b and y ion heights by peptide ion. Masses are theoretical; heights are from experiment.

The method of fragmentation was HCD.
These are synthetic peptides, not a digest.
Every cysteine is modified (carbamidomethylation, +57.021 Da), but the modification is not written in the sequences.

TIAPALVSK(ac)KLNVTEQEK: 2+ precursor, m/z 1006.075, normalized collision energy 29
[147.113, 0.03] (y1);
[215.139, 0.28] (b2);
[276.155, 0.05] (y2);
[286.176, 0.14] (b3);
[383.229, 0.04] (b4);
[454.266, 0.12] (b5);
[533.257, 0.10] (y4);
[567.350, 0.04] (b6);
[634.304, 0.24] (y5);
[733.373, 0.05] (y6);
[779.446, 0.04] (y13(2+));
[847.416, 0.15] (y7);
[863.491, 1.00] (y15(2+));
[899.009, 0.48] (y16(2+));
[960.500, 0.20] (y8);
[1088.595, 0.16] (y9);
[1164.735, 0.04] (b11);
[1258.700, 0.06] (y10);
[1345.732, 0.33] (y11);
[1444.801, 0.19] (y12);
[1725.974, 0.10] (y15)

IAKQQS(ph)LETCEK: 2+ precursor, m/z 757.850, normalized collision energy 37
[147.113, 1.00] (y1);
[185.128, 0.17] (b2);
[276.155, 0.48] (y2);
[436.186, 0.86] (y3);
[441.282, 0.48] (b4);
[537.234, 0.94] (y4);
[665.789, 0.27] (y10(2+));
[666.276, 0.68] (y5);
[779.360, 0.49] (y6)

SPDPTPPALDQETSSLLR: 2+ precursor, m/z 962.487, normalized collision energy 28
[175.119, 0.02] (y1);
[185.092, 0.03] (b2);
[300.119, 0.10] (b3);
[397.172, 0.02] (b4);
[498.219, 0.19] (b5);
[665.354, 0.02] (y12(2+));
[676.399, 0.02] (y6);
[713.880, 1.00] (y13(2+));
[763.362, 0.01] (b8);
[764.404, 0.02] (y14(2+));
[812.931, 0.18] (y15(2+));
[870.444, 0.06] (y16(2+));
[876.446, 0.02] (b9);
[918.971, 0.02] (y17(2+));
[933.500, 0.04] (y8);
[991.473, 0.01] (b10);
[1048.527, 0.04] (y9);
[1161.611, 0.03] (y10);
[1329.701, 0.08] (y12);
[1426.754, 0.24] (y13);
[1527.801, 0.02] (y14);
[1624.854, 0.02] (y15)

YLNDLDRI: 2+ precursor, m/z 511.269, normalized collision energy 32
[132.102, 0.07] (y1);
[277.155, 0.14] (b2);
[288.203, 0.11] (y2);
[403.230, 0.14] (y3);
[516.314, 0.22] (y4);
[631.341, 0.19] (y5);
[745.384, 1.00] (y6);
[858.468, 0.25] (y7)

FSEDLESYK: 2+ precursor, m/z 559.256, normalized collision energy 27
[147.113, 0.05] (y1);
[235.108, 0.45] (b2);
[310.176, 0.05] (y2);
[364.150, 0.02] (b3);
[397.208, 0.19] (y3);
[479.177, 0.05] (b4);
[485.722, 0.04] (y8(2+));
[526.251, 0.14] (y4);
[592.261, 0.02] (b5);
[639.335, 0.18] (y5);
[721.304, 0.01] (b6);
[754.362, 0.40] (y6);
[883.404, 1.00] (y7);
[970.436, 0.98] (y8)

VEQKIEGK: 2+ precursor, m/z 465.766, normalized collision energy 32
[147.113, 1.00] (y1);
[204.134, 0.75] (y2);
[229.118, 0.53] (b2);
[333.177, 0.32] (y3);
[416.232, 0.19] (y7(2+));
[446.261, 0.54] (y4);
[574.356, 0.46] (y5);
[702.414, 0.72] (y6);
[784.420, 0.07] (b7);
[831.457, 0.72] (y7)

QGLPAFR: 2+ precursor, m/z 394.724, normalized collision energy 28
[175.119, 0.07] (y1);
[186.087, 0.09] (b2);
[245.642, 0.66] (y4(2+));
[299.171, 0.11] (b3);
[302.184, 0.02] (y5(2+));
[322.187, 0.08] (y2);
[393.224, 0.19] (y3);
[490.277, 1.00] (y4);
[603.361, 0.11] (y5);
[660.383, 0.10] (y6)

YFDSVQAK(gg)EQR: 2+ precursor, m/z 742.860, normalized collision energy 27
[175.119, 0.08] (y1);
[303.178, 0.16] (y2);
[311.139, 0.22] (b2);
[426.166, 0.24] (b3);
[432.220, 0.20] (y3);
[437.230, 0.03] (y6(2+));
[486.765, 0.03] (y7(2+));
[513.198, 0.13] (b4);
[530.281, 0.04] (y8(2+));
[587.794, 0.19] (y9(2+));
[612.266, 0.07] (b5);
[661.328, 0.15] (y10(2+));
[674.358, 0.31] (y4);
[740.325, 0.06] (b6);
[745.395, 0.55] (y5);
[811.362, 0.05] (b7);
[873.454, 1.00] (y6);
[972.522, 0.26] (y7);
[1053.500, 0.07] (b8);
[1059.554, 0.32] (y8);
[1174.581, 0.66] (y9);
[1182.543, 0.03] (b9);
[1321.650, 0.04] (y10)

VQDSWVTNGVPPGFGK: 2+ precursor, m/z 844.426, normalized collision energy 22
[204.134, 0.04] (y2);
[228.134, 0.04] (b2);
[343.161, 0.03] (b3);
[430.193, 0.02] (b4);
[505.277, 0.05] (y5);
[602.330, 1.00] (y6);
[616.273, 0.05] (b5);
[701.398, 0.02] (y7);
[715.341, 0.08] (b6);
[758.420, 0.05] (y8);
[816.389, 0.03] (b7);
[872.462, 0.06] (y9);
[930.432, 0.02] (b8);
[973.510, 0.14] (y10);
[987.453, 0.04] (b9);
[1072.579, 0.08] (y11);
[1086.521, 0.35] (b10);
[1258.658, 0.02] (y12);
[1345.690, 0.02] (y13);
[1460.717, 0.03] (y14)